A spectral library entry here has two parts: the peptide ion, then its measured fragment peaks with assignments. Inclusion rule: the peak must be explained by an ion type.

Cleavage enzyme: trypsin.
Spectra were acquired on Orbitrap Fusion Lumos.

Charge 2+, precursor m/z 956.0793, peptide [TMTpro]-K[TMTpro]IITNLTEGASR
262.151|23 [y(2)] 390.208|88 [y(4)] 620.296|37 [y(6)] 737.520|88 [b(1)]
789.989|66 [b(9)²⁺] 850.597|38 [b(2)] 947.074|68 [prec-H2O²⁺] 947.566|100 [prec-NH3²⁺]
948.472|34 [y(9)] 963.686|27 [b(3)] 1061.554|50 [y(10)] 1174.633|60 [y(11)]
1521.944|30 [b(8)]
Assignment confidence: 0.99

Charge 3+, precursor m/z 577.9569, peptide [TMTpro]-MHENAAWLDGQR
110.071|18 [Imm-H] 159.091|9 [Imm-W] 175.118|12 [y(1)] 258.123|4 [AW internal]
287.160|32 [b(2)²⁺] 305.214|9 [whole tag] 351.681|43 [b(3)²⁺] 360.198|65 [y(3)]
399.698|7 [b(4)-H2O²⁺] 408.260|9 [a(1)] 408.702|100 [b(4)²⁺] 436.254|60 [b(1)]
444.221|58 [b(5)²⁺] 475.225|21 [y(4)] 479.739|20 [b(6)²⁺] 545.318|7 [a(2)]
571.282|3 [y(5)-NH3] 573.313|24 [b(2)] 588.308|34 [y(5)] 702.356|7 [b(3)]
756.375|2 [y(6)-H2O] 757.361|3 [y(6)-NH3] 774.386|50 [y(6)] 816.396|4 [b(4)]
845.424|32 [y(7)] 887.435|4 [b(5)] 916.459|16 [y(8)] 958.473|3 [b(6)]
1013.475|3 [y(9)-NH3] 1030.504|16 [y(9)] 1142.522|2 [y(10)-NH3] 1159.548|5 [y(10)]
Assignment confidence: 0.99

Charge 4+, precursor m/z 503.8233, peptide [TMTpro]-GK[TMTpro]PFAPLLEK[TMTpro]
183.149|5 [PL-CO internal] 211.144|3 [PL internal] 215.139|2 [LE-CO internal] 243.134|1 [LE internal]
281.680|3 [y(2)-H2O²⁺] 305.213|3 [whole tag] 397.773|37 [b(2)²⁺] 446.300|1 [b(3)²⁺]
451.320|22 [y(1)] 519.833|46 [b(4)²⁺] 555.352|100 [b(5)²⁺] 562.352|5 [y(2)-H2O]
580.362|27 [y(2)] 603.880|4 [b(6)²⁺] 660.420|16 [b(7)²⁺] 693.446|16 [y(3)]
806.530|3 [y(4)]
Assignment confidence: 0.99

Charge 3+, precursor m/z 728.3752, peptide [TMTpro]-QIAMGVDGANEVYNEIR
175.118|14 [y(1)] 216.098|3 [NE-CO internal] 226.082|4 [NE-H2O internal] 244.092|14 [NE internal]
260.106|4 [AMG internal] 272.123|9 [GVD internal] 288.202|23 [y(2)] 305.214|5 [whole tag]
315.130|2 [ANE internal] 329.145|3 [GVDG internal] 343.161|3 [NEV internal] 358.135|3 [DGAN internal]
372.151|4 [GANE internal] 403.163|8 [MGVD internal] 407.156|4 [YNE internal] 417.245|6 [y(3)]
433.273|50 [b(1)] 514.262|6 [y(4)-NH3] 518.362|7 [a(2)] 531.287|20 [y(4)]
546.356|54 [b(2)] 589.399|5 [a(3)] 617.394|100 [b(3)] 677.325|4 [y(5)-NH3]
694.350|60 [y(5)] 720.439|4 [a(4)] 748.433|36 [b(4)] 793.418|40 [y(6)]
805.456|86 [b(5)] 904.443|4 [y(7)-H2O] 922.461|23 [y(7)] 1018.493|2 [y(8)-H2O]
1019.551|9 [b(7)] 1036.503|39 [y(8)] 1076.564|5 [b(8)] 1107.550|6 [y(9)]
1147.540|4 [y(10)-NH3] 1164.560|26 [y(10)] 1262.560|9 [y(11)-NH3] 1279.588|28 [y(11)]
1390.693|2 [b(11)] 1418.656|1 [y(13)-NH3] 1435.679|5 [y(13)] 1566.726|1 [y(14)]
Assignment confidence: 0.99

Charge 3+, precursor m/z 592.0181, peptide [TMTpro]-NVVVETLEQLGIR
158.092|4 [y(1)-NH3] 175.119|7 [y(1)] 229.118|4 [VE internal] 345.222|15 [y(3)]
419.256|35 [b(1)] 441.281|5 [y(4)-NH3] 458.307|13 [y(4)] 490.331|15 [a(2)]
518.325|100 [b(2)] 569.340|5 [y(5)-NH3] 586.365|17 [y(5)] 589.397|6 [a(3)]
617.392|68 [b(3)] 715.407|33 [y(6)] 828.495|15 [y(7)] 845.504|9 [b(5)]
928.545|9 [b(6)-H2O] 929.539|26 [y(8)] 1040.574|4 [y(9)-H2O] 1041.572|4 [y(9)-H2O iso1]
1058.578|14 [y(9)] 1157.655|13 [y(10)]
Assignment confidence: 0.99